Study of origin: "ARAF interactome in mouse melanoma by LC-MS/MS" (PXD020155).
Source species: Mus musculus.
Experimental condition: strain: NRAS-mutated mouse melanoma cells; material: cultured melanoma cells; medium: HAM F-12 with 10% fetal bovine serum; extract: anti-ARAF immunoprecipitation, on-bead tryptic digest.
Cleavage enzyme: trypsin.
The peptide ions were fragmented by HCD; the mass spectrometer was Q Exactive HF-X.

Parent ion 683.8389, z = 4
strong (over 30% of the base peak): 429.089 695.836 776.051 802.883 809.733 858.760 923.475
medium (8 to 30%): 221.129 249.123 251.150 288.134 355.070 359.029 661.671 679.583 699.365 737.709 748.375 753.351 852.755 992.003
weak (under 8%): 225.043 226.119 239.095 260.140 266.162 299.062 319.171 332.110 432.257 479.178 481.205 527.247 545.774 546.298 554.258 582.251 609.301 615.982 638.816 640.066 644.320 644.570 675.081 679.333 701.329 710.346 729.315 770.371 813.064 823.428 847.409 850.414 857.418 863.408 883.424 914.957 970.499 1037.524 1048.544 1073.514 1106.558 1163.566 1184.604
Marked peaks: int. TF-CO = 221.13, int. TF = 249.12, int. LH = 251.15, int. HK = 266.16, b3-H2O = 288.13, y3 = 319.17, int. TDD = 332.11, y4 = 432.26, int. FTDD = 479.18, int. DDLH = 481.21, y10^2 = 545.77, y5 = 546.30, y16^3 = 615.98, y11^2 = 638.82, y22^4 = 644.32, y22^4 M+1 = 644.57, y17^3 = 661.67, p-H2O^4 = 679.33, p-NH3^4 = 679.58, y12^2 = 695.84, y18^3 = 699.37, y19^3 = 737.71, y7 = 748.38, y13^2 = 753.35, y20^3 = 776.05, y14^2 = 802.88, y21^3 = 809.73, y15-H2O^2 = 850.41, b15^2 = 857.42, y22^3 = 858.76, y8 = 863.41, y16-NH3^2 = 914.96, y16^2 = 923.48, y17^2 = 992.00, y18^2 = 1048.54, y10-NH3 = 1073.51, y20^2 = 1163.57
Suggested sequence: GTFTDDLHKLVDNWARDAMNLSGR (almost certain, 99%)
Molecular formula: C117H182N36O38S
Calculated monoisotopic mass: 2731.3136 Da
Precursor mass error: +4.7 ppm
Explained intensity: 77%
Bond coverage: 18 of 23
Source protein: Serine/threonine-protein kinase WNK1 (Wnk1, P83741)